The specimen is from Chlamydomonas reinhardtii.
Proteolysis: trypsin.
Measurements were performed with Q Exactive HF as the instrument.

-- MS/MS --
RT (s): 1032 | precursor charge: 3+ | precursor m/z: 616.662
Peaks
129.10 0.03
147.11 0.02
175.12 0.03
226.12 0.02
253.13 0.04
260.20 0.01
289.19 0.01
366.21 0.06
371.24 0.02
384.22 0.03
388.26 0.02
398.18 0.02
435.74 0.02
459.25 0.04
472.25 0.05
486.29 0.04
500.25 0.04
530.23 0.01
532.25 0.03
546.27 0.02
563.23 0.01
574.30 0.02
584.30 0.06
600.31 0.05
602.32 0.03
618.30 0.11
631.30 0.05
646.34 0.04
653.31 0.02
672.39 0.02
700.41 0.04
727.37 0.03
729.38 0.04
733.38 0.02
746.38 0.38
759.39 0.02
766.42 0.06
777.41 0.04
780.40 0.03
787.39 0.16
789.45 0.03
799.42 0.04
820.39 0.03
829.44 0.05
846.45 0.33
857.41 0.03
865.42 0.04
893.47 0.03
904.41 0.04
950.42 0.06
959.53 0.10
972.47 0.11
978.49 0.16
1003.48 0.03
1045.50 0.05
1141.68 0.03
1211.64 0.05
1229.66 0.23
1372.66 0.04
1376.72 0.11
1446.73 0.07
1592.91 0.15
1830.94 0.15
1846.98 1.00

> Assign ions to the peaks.
mz,ion
746.38,y12++
978.49,y8
1376.72,y11
1446.73,b12
472.25,b4
600.31,y5-NH3
780.40,y6
175.12,y1
435.74,b7++

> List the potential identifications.
1. RSLDIERPTYTNLNR (confidence 99%)

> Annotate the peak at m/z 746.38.
The identity of the m/z 746.38 peak is y12++: the last 12 residues (DIERPTYTNLNR), charge 2+.

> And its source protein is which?
Tubulin alpha-2 chain (TUBA2, P09205), residues 215 to 229 (other genes whose proteins hold it: 1).